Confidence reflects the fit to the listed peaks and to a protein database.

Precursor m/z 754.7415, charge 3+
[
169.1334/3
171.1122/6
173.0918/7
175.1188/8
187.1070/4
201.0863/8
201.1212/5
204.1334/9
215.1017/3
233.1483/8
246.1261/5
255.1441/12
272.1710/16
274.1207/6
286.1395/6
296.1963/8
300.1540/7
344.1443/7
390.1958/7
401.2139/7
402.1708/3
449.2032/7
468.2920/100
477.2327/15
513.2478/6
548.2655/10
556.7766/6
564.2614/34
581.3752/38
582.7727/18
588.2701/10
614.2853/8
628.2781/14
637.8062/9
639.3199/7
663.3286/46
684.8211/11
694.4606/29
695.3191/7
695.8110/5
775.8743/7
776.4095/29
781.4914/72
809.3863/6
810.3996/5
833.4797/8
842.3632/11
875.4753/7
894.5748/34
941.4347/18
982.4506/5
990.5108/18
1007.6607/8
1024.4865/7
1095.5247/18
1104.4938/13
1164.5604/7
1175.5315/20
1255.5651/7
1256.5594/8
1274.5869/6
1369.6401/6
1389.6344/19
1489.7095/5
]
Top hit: LGEIQHMSQAC[Carbamidomethyl]LLSLLPVPR
How sure: confident
Competing matches: none
Calculated monoisotopic mass: 2261.2024 Da
Precursor mass error: +0.1 ppm
Bond coverage: 12 of 19
From protein: Cip1-interacting zinc finger protein (CIZ1, Q9ULV3)
Protein positions: 621-640
Precursor neutral mass: 2261.203 Da
Fragment matches: 171.11 = b2, 175.12 = y1, 201.12 = int(LS), 246.13 = int(C[Carbamidomethyl]L-CO), 255.14 = y2-NH3, 272.17 = y2, 274.12 = int(C[Carbamidomethyl]L), 300.15 = b3, 468.29 = y4, 548.27 = b10++, 581.38 = y5, 628.28 = b11++, 684.82 = b12++, 694.46 = y6, 775.87 = b14-H2O++, 781.49 = y7, 894.57 = y8, 1007.66 = y9, 1024.49 = b9, 1095.52 = b10

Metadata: The sample is from Homo sapiens. Recorded for this sample: strain: K562; treatment: none (nuclear proteome); extract: nuclear extract, FASP digest; method: label-free, SAX fractionation; fraction: SAX pH 3. The peptides result from digestion with trypsin. Fragmentation type: HCD.